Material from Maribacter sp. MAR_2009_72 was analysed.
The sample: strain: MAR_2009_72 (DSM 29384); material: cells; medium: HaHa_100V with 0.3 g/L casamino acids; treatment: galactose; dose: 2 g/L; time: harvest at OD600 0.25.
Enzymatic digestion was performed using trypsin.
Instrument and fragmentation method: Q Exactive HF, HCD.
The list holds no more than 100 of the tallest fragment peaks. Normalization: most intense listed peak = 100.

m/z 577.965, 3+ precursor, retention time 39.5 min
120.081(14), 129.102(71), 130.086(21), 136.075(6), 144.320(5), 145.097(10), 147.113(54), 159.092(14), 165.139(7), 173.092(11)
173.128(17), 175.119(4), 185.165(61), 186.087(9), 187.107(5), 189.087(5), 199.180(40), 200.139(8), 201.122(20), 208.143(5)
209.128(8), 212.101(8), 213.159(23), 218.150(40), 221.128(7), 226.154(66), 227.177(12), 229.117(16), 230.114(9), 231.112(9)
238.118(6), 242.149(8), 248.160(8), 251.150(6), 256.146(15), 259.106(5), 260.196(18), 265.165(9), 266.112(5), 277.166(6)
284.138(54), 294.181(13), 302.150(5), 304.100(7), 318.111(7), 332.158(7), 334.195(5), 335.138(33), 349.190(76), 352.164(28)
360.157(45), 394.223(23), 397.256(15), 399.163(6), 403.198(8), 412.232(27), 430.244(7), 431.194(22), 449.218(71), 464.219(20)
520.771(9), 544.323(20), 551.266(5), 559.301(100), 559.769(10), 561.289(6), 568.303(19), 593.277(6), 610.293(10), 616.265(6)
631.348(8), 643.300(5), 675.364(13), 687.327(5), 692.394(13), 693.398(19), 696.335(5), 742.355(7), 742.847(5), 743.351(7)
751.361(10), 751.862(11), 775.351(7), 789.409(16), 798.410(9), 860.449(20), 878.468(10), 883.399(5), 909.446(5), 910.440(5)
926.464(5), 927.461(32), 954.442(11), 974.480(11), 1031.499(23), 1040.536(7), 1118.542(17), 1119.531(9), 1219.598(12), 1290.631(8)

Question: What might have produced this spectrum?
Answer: VLQTATSGNANMFHLK
Estimated confidence: 0.99
Lower-ranked matches: none

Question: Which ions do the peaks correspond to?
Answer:
- y1, 147.113
- y2, 260.196
- y3, 397.256
- y4, 544.323
- y5, 675.364
- y6, 789.409
- y7, 860.449
- y8, 974.480
- y9, 1031.499
- y10, 1118.542
- y10²⁺, 559.769
- y11, 1219.598
- y11²⁺, 610.293
- y12, 1290.631
- y13²⁺, 696.335
- b2, 213.159
- y1-H2O, 129.102
- y1-NH3, 130.086
- y10-NH3²⁺, 551.266
- y13-H2O²⁺, 687.327
- y14-H2O²⁺, 751.361
- y14-NH3²⁺, 751.862
- b10-NH3, 926.464
- a2, 185.165
- imm. F, 120.081

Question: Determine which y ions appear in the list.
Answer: y1, y2, y3, y4, y5, y6, y7, y8, y9, y10, y11, y12 and y13.